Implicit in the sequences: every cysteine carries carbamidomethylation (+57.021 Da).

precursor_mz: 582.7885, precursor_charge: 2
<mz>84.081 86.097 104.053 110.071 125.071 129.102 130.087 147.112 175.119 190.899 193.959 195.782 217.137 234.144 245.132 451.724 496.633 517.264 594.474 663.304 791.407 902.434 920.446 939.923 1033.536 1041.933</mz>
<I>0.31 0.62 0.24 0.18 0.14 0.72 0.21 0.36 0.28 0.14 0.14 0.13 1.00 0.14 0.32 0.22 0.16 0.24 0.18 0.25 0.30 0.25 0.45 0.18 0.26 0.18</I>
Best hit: MLEKENWSK, high
Molecular formula: C51H81N13O16S; Precursor error: -1.8 ppm; Backbone bonds with an ion: 6 of 8; Species: Bacillus atrophaeus; Measured neutral mass: 1163.562 Da; Order taken from the database: E5-W7
Peaks accounted for: {"84.081": "Imm-K-NH3", "86.097": "Imm-L/I", "104.053": "Imm-M", "129.102": "y1-H2O", "130.087": "y1-NH3", "147.112": "y1", "217.137": "a2", "234.144": "y2", "245.132": "b2", "451.724": "y7-H2O++", "517.264": "y8++", "663.304": "y5", "791.407": "y6", "902.434": "y7-H2O", "920.446": "y7", "1033.536": "y8"}

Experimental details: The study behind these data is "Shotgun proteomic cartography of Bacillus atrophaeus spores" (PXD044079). Sample origin: Bacillus atrophaeus ATCC 9372. Proteolysis: trypsin. The peptides were measured on Q Exactive HF.